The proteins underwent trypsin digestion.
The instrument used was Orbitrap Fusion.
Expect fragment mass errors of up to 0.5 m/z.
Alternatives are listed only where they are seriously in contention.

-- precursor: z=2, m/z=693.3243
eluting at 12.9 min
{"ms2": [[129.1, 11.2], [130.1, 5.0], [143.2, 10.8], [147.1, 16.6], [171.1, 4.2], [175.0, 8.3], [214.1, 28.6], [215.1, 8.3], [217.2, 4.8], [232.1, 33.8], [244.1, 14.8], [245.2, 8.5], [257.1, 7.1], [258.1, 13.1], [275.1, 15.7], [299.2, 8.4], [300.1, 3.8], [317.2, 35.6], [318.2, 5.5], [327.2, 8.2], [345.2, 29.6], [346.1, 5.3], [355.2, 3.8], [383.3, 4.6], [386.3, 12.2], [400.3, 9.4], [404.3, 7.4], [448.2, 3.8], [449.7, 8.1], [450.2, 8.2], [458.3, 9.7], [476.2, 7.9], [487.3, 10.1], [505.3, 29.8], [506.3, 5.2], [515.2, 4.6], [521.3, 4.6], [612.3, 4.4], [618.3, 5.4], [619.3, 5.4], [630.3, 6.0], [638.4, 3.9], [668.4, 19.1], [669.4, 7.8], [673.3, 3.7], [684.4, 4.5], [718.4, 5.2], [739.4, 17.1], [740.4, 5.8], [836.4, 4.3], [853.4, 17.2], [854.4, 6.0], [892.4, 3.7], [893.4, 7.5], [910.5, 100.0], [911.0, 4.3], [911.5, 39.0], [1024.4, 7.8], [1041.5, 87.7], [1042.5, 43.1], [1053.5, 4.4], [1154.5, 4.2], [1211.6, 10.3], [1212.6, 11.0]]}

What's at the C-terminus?
Lysine, symbol K.

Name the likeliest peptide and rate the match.
SSGLMGNAYTEQK (0.99)

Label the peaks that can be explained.
y2 (275.1) | y3 (404.3) | y4 (505.3) | y5 (668.4) | y6 (739.4) | y7 (853.4) | y8 (910.5) | y9 (1041.5) | y9++ (521.3) | y10 (1154.5) | y11 (1211.6) | b2 (175.0) | b3 (232.1) | b4 (345.2) | b5 (476.2) | b8 (718.4) | y1-H2O (129.1) | y2-H2O (257.1) | y2-NH3 (258.1) | y3-H2O (386.3) | y4-H2O (487.3) | y7-NH3 (836.4) | y8-H2O (892.4) | y8-NH3 (893.4) | y9-NH3 (1024.4) | b3-H2O (214.1) | b4-H2O (327.2) | b5-H2O (458.3) | b6-H2O (515.2) | b7-NH3 (630.3) | a4 (317.2) | a5 (448.2) | a7 (619.3) | y1 or a2 (147.1) | precursor-H2O++ (684.4) | y4 13C (506.3) | y5 13C (669.4) | y6 13C (740.4) | y7 13C (854.4) | y9 13C (1042.5)

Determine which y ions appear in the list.
y2, y3, y4, y5, y6, y7, y8, y9, y10 and y11.